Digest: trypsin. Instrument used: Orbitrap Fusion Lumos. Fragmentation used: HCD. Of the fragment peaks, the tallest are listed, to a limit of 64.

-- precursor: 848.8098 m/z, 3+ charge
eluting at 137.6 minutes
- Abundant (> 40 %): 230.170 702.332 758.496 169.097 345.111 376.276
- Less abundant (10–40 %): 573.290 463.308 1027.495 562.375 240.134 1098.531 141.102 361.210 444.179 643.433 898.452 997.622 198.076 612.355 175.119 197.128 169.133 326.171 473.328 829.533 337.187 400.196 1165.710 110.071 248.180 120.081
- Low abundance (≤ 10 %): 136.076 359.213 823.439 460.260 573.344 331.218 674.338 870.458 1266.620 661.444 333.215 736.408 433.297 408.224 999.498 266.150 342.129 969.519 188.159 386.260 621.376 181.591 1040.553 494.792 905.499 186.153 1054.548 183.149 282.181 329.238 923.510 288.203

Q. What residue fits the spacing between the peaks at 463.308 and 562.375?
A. The peaks are 99.067 apart, matching valine (V) with residue mass 99.068.

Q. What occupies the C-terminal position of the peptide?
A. The residue is lysine (K).

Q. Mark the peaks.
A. int. AP-CO = 141.102, int. AP = 169.097, int. PV-CO = 169.133, int. PV = 197.128, intact tag = 230.170, int. APA = 240.134, int. PAP = 266.150, int. PAL = 282.181, int. EPV = 326.171, a1 = 333.215, int. PAPA = 337.187, int. PDE = 342.129, b1 = 361.210, y1 = 376.276, int. PAPAA = 408.224, y2 = 463.308, y3 = 562.375, b3 = 573.290, y4-H2O = 643.433, y4 = 661.444, a4 = 674.338, b4 = 702.332, y5 = 758.496, y6 = 829.533, a6 = 870.458, b6 = 898.452, y8 = 997.622, a7 = 999.498, b7 = 1027.495, b8 = 1098.531, y10 = 1165.710, b10 = 1266.620

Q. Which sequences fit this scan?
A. [TMT6plex]-MPDEPVEAPALPAPAAPVVSK[TMT6plex], 0.99

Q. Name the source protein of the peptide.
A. Bromodomain-containing protein 2 (A0A8D1PNE7), residues 415 to 435; the same sequence is also encoded elsewhere (other genes: 8).

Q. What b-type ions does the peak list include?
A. b1, b3, b4, b6, b7, b8 and b10.

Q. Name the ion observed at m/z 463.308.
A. The signal at m/z 463.308 corresponds to y2, namely the last 2 residues (SK), charge 1+.